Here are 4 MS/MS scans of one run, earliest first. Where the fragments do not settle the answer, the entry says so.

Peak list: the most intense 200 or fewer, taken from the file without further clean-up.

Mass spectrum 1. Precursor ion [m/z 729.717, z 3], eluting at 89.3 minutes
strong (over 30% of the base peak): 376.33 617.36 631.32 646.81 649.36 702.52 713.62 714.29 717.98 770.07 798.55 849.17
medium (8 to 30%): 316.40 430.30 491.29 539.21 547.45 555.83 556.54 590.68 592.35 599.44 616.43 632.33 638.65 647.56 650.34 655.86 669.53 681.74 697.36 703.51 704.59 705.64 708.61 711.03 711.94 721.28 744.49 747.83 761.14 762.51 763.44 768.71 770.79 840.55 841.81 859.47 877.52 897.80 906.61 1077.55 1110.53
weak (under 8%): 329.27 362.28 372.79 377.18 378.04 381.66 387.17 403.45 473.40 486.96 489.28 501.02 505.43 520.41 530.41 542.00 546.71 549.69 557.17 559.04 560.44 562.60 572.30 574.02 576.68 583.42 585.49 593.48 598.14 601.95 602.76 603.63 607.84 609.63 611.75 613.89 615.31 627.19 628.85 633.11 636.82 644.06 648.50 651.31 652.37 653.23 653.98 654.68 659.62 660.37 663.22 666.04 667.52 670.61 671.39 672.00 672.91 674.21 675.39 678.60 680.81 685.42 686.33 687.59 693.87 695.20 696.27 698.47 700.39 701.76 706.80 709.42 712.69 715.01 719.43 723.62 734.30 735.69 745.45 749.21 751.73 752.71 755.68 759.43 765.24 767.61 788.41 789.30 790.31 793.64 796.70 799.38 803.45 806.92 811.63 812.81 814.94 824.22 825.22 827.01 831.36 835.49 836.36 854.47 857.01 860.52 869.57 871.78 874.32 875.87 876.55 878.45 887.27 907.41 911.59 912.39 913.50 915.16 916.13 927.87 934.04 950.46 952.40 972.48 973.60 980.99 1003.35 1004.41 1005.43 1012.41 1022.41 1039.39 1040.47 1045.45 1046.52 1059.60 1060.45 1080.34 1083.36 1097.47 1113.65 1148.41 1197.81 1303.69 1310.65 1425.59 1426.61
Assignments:
- 376.33: y1+
- 491.29: y2+
- 592.35: y3+
- 649.36: y4+
- 762.51: y5+
- 877.52: y6+
- 1077.55: y8+
- 539.21: y8++
- 638.65: y10++
- 329.27: b1+
- 1110.53: b8+
- 555.83: b8++
- 599.44: b9++
- 1310.65: b10+
- 655.86: b10++
- 1425.59: b11+
- 713.62: b11++
- 770.07: b12++
- 798.55: b13++
- 849.17: b14++
- 906.61: b15++
- 631.32: y4-H2O+
- 744.49: y5-H2O+
- 859.47: y6-H2O+
- 646.81: b10-H2O++
- 761.14: b12-H2O++
- 377.18: y1+ isotope
- 593.48: y3+ isotope
- 632.33: y4-H2O+ isotope
- 650.34: y4+ isotope
- 860.52: y6-H2O+ isotope
- 1426.61: b11+ isotope
Match: [TMT6plex]-VGW[Trp->Kynurenin]STM[Oxidation]QASLDLGTDK[TMT6plex] (confidence 75%)

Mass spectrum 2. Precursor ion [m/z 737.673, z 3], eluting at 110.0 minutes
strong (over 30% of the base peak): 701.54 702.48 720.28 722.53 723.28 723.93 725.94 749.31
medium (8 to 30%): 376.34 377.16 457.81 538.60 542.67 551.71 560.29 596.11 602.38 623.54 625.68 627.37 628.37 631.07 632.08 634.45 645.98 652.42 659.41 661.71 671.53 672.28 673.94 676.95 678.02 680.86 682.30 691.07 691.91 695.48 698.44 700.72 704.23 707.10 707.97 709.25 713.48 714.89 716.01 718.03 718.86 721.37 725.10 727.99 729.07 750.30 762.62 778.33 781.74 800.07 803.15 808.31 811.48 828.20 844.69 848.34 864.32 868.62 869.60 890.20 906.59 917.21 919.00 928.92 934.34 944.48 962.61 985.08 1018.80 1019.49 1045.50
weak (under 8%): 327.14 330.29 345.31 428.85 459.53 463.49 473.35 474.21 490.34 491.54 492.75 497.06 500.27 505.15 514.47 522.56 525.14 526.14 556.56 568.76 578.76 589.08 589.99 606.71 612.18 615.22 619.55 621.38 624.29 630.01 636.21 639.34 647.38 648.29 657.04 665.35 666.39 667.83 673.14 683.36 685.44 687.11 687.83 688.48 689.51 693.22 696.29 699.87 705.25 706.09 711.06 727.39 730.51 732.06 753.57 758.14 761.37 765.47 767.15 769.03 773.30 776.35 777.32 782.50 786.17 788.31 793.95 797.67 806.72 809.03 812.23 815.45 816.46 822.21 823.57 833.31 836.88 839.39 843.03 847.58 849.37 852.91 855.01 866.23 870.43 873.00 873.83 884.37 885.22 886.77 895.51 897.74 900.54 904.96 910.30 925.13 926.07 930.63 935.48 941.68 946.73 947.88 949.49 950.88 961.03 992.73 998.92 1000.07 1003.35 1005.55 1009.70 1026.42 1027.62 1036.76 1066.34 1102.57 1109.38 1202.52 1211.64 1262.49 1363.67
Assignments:
- 345.31: y3+
- 474.21: y4+
- 749.31: y6+
- 848.34: y7+
- 949.49: y8+
- 1109.38: y9+
- 634.45: y11++
- 377.16: b1+
- 815.45: b4+
- 944.48: b5+
- 1045.50: b6+
- 1102.57: b7+
- 1262.49: b8+
- 632.08: b8++
- 1363.67: b9+
- 682.30: b9++
- 962.61: b14++
- 723.28: b10-H2O++
- 849.37: y7+ isotope
Match: [TMT6plex]-FW[Trp->Kynurenin]TFETGC[Carbamidomethyl]TVC[Carbamidomethyl]DEGLR (confidence 35%)

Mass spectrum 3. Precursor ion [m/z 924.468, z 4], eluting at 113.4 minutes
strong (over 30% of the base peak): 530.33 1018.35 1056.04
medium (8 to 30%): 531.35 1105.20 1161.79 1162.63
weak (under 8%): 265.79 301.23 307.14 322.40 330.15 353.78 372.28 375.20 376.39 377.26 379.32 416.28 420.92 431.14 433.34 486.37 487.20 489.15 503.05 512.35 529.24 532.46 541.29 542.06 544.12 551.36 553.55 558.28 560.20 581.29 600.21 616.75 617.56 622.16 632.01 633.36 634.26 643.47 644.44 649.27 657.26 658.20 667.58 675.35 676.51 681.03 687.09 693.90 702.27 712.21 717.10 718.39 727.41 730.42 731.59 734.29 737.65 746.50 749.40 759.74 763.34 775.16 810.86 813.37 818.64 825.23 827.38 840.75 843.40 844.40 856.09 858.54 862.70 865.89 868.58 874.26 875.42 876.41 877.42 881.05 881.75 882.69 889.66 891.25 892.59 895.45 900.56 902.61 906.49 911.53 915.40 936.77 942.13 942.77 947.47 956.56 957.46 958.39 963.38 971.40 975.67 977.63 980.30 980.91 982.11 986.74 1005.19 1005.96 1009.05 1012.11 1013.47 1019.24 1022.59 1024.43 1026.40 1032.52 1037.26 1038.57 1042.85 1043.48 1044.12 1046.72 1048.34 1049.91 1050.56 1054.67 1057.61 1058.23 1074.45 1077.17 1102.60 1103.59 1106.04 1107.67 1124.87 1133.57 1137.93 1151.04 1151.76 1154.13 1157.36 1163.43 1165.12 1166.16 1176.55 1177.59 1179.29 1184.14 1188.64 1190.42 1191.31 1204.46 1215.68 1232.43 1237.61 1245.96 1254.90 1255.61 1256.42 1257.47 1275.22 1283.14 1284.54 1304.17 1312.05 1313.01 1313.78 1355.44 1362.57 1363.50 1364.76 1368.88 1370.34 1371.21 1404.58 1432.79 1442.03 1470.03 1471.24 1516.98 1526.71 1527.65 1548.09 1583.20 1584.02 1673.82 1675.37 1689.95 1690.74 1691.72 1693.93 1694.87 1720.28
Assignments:
- 530.33: y3+
- 643.47: y4+
- 843.40: y16++
- 1162.63: b8+
- 825.23: b10++
- 889.66: b11++
- 1105.20: b15++
- 1161.79: b16++
- 1190.42: b17++
- 1254.90: b18++
- 1526.71: b25++
- 1046.72: b14-H2O++
- 531.35: y3+ isotope
- 1163.43: b8+ isotope
Match: [TMT6plex]-NTLNEDDMEK[TMT6plex]EAC[Carbamidomethyl]TVLGEGGDSGGLIPGK[TMT6plex] isolated at M+1 (confidence 45%) / [TMT6plex]-NTLN[Deamidated]EDDMEK[TMT6plex]EAC[Carbamidomethyl]TVLGEGGDSGGLIPGK[TMT6plex] (confidence 25%) / [TMT6plex]-N[Deamidated]TLNEDDMEK[TMT6plex]EAC[Carbamidomethyl]TVLGEGGDSGGLIPGK[TMT6plex] (confidence 20%)
Either deamidation, or the instrument picked a heavier isotope.

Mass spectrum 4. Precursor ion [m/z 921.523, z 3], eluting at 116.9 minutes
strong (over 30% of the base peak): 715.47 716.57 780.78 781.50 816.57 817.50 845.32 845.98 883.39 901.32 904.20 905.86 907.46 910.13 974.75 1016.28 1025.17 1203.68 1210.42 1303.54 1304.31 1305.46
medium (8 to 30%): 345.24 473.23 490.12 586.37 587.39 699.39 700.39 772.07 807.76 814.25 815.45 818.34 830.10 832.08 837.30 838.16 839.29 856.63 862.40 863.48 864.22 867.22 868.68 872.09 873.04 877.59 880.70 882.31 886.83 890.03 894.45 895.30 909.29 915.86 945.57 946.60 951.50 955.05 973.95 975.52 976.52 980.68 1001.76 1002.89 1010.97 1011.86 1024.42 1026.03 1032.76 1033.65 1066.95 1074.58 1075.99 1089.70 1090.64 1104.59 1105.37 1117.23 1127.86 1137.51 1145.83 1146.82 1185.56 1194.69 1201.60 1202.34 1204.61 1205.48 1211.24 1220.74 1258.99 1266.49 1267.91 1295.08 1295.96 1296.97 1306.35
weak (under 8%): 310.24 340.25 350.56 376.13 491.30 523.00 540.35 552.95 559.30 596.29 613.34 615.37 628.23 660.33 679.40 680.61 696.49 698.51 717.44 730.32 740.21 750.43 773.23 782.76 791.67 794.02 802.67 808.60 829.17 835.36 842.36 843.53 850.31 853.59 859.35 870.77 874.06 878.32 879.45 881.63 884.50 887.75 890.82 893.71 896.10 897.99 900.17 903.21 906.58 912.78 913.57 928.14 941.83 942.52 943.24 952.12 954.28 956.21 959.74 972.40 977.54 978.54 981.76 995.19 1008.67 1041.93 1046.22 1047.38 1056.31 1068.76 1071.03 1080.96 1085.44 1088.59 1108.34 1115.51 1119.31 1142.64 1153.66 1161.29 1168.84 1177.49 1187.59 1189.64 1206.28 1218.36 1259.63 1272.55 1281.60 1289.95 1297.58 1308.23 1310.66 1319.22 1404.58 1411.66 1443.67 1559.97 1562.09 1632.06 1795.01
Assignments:
- 715.47: y4+
- 816.57: y5+
- 945.57: y6+
- 1074.58: y7+
- 1203.68: y8+
- 1032.76: y13++
- 1145.83: y15++
- 345.24: b1+
- 586.37: b3+
- 699.39: b4+
- 976.52: b6+
- 1089.70: b7+
- 1559.97: b9+
- 780.78: b9++
- 845.32: b10++
- 698.51: y4-NH3+
- 1137.51: b15++ or y15-NH3++
- 915.86: prec-H2O+++
- 587.39: b3+ isotope
- 716.57: y4+ isotope
- 977.54: b6+ isotope
- 1090.64: b7+ isotope
- 1204.61: y8+ isotope
Match: [TMT6plex]-DQLIYNLLK[TMT6plex]EEQ[Deamidated]TPQNK[TMT6plex] (confidence 70%) / [TMT6plex]-DQLIYNLLK[TMT6plex]EEQTPQ[Deamidated]NK[TMT6plex] (confidence 20%) / [TMT6plex]-DQLIYNLLK[TMT6plex]EEQTPQN[Deamidated]K[TMT6plex] (confidence 10%)
The site of the modification is ambiguous.

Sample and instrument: Organism: Homo sapiens. The sample: fraction: 18. The enzyme used for digestion was trypsin. Precursors were fragmented using CID; instrument: Orbitrap Fusion Lumos. Fragment masses are of low resolution, good to about 0.5 m/z.